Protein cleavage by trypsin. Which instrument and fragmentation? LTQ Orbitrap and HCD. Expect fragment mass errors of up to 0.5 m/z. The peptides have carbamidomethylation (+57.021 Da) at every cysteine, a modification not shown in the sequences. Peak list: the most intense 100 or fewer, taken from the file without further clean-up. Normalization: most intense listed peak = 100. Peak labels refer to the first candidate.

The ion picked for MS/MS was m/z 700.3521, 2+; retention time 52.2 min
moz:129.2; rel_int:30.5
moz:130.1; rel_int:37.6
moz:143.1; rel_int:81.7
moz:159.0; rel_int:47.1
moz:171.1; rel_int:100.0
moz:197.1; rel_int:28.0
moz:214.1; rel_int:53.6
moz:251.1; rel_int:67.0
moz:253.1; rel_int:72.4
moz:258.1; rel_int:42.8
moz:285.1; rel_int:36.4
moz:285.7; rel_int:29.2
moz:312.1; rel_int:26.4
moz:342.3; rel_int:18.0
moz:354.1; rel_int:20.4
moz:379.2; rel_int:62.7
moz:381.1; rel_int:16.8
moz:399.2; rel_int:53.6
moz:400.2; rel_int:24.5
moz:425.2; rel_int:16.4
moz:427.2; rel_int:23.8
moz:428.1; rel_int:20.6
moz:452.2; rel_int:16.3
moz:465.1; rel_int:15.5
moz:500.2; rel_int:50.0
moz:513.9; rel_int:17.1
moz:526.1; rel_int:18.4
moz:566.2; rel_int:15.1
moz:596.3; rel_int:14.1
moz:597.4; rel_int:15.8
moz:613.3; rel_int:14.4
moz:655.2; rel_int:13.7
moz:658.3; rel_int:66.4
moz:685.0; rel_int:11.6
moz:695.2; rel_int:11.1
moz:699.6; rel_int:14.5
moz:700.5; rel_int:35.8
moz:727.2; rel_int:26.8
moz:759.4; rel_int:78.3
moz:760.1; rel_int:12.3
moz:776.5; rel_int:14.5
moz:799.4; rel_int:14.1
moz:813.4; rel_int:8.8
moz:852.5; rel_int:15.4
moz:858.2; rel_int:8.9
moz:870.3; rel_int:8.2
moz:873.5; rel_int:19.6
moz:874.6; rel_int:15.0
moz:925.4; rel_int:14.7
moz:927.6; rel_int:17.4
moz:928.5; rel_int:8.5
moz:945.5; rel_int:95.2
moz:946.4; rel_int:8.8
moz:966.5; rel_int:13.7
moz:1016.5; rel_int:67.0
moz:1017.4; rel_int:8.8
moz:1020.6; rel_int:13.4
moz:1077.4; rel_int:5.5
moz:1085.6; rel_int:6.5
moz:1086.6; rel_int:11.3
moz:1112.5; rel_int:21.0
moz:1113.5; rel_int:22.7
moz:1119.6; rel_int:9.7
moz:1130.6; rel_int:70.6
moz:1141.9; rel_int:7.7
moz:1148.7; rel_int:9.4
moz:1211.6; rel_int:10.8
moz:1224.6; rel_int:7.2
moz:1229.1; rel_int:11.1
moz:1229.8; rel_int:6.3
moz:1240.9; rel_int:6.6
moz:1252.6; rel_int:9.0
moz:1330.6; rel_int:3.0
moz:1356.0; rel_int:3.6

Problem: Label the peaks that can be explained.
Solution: 399.2 (y(3) +HDK), 500.2 (y(4) +T), 658.3 (y(6) +SA), 759.4 (y(7) +T), 945.5 (y(8) +W), 1016.5 (y(9) +A), 1130.6 (y(10) +N), 1229.8 (y(11) +V), 171.1 (b(2) +GL), 129.2 (y(1)-H2O), 130.1 (y(1)-NH3), 381.1 (y(3)-H2O), 1112.5 (y(10)-H2O), 1113.5 (y(10)-NH3), 1211.6 (y(11)-H2O), 143.1 (a(2)), 427.2 (a(5)), 159.0 (W immonium), 946.4 (y(8) 13C), 1017.4 (y(9) 13C)

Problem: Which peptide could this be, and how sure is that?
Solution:
- GLVNAWTSATHDK, probability 99%